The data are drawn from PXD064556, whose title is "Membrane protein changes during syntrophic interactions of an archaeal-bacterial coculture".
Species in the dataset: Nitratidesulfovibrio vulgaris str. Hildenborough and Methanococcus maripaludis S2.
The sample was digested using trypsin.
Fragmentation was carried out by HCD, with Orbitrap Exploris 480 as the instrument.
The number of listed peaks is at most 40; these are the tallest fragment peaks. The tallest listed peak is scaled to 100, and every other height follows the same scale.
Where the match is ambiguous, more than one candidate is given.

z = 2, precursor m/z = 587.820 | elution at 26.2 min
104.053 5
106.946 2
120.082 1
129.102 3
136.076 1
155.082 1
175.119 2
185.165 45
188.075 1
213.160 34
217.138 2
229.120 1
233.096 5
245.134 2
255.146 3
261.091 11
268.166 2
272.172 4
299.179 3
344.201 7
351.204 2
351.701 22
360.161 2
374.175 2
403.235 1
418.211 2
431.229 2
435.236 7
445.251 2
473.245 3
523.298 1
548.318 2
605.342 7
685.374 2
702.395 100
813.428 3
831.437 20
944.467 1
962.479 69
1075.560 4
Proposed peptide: VIMEPGIYPR
Certainty: firm, 99%
PTMs: none | Molecular formula: C54H87N13O14S | Monoisotopic mass: 1173.6216 Da | Intensity explained: 95% | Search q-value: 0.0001 | Protein match: Probable tRNA pseudouridine synthase B (truB, Q6LWM3) | Protein positions: 306-315 | Species: Methanococcus maripaludis | Observed mass: 1173.625 Da
Fragment matches:
y1	175.119
y2	272.172
y3	435.236
y4	548.318
y5	605.342
y6	702.395
y6^2+	351.701
y7	831.437
y8	962.479
y9	1075.560
b2	213.160
b3	344.201
b4	473.245
y2-NH3	255.146
y3-NH3	418.211
y6-NH3	685.374
y7-H2O	813.428
y8-H2O	944.467
a2	185.165
a4	445.251
internal PG	155.082
internal IM-CO	217.138
internal ME-CO	233.096
internal IM	245.134
internal ME	261.091
internal PGI	268.166
internal IME	374.175
internal PGIY	431.229
imm. M	104.053
imm. Y	136.076